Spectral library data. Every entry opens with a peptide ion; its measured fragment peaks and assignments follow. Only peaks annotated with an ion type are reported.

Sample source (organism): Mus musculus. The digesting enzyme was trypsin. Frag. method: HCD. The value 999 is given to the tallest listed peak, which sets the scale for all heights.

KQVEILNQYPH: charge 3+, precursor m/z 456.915
110.072 (394) Imm-H
120.081 (263) b2-H2O++
136.076 (426) Imm-Y
156.077 (493) y1
228.134 (105) internal-QV
235.119 (623) y2-H2O
240.134 (84) b2-NH3
243.109 (79) internal-NQ
253.129 (999) y2
356.230 (58) b3
357.178 (73) internal-QVE
485.272 (327) b4
527.226 (69) y4-NH3
570.362 (99) a5
580.347 (87) b5-H2O
598.356 (668) b5
641.267 (174) y5-NH3
658.294 (113) y5
711.441 (64) b6
Match confidence: secure, 99%

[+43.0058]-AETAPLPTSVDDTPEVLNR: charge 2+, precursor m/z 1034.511
115.051 (135) b1
169.098 (51) internal-AP
175.119 (107) y1
183.150 (171) internal-PL-CO
211.144 (130) internal-PL
244.093 (149) b2
286.139 (37) internal-PTS
289.161 (106) y2
327.130 (998) b3-H2O
345.142 (212) b3
398.167 (746) b4-H2O
402.246 (147) y3
409.244 (50) internal-PLPT
416.178 (176) b4
501.315 (59) y4
615.259 (42) internal-PTSVDD
712.853 (41) y13-H2O++
721.860 (258) y13++
727.410 (359) y6
828.458 (425) y7
943.480 (250) y8
1058.512 (285) y9
1157.580 (134) y10
1244.618 (284) y11
1425.690 (38) y13-NH3
1442.714 (999) y13
1555.794 (41) y14
1652.849 (806) y15
Match confidence: probable, 90%

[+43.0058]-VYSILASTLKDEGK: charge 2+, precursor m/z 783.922
115.087 (164) a1
129.102 (173) y1-H2O
136.076 (618) Imm-Y
143.082 (273) b1
147.113 (87) y1
173.129 (115) internal-SI-CO
201.124 (109) internal-SI
204.135 (131) y2
251.102 (71) internal-YS
306.145 (443) b2
315.167 (70) y3-H2O
333.177 (69) y3
365.183 (63) a3
373.208 (35) internal-LAST
375.166 (999) b3-H2O
393.177 (377) b3
448.204 (183) y4
488.251 (540) b4-H2O
506.261 (200) b4
576.299 (231) y5
619.347 (131) b5
631.354 (59) y12++
689.384 (129) y6
712.888 (59) y13++
790.431 (154) y7
877.462 (482) y8
930.492 (102) y9-H2O
948.499 (801) y9
1043.576 (81) y10-H2O
1061.584 (788) y10
1174.664 (152) y11
1261.702 (279) y12
1424.764 (81) y13
Match confidence: probable, 90%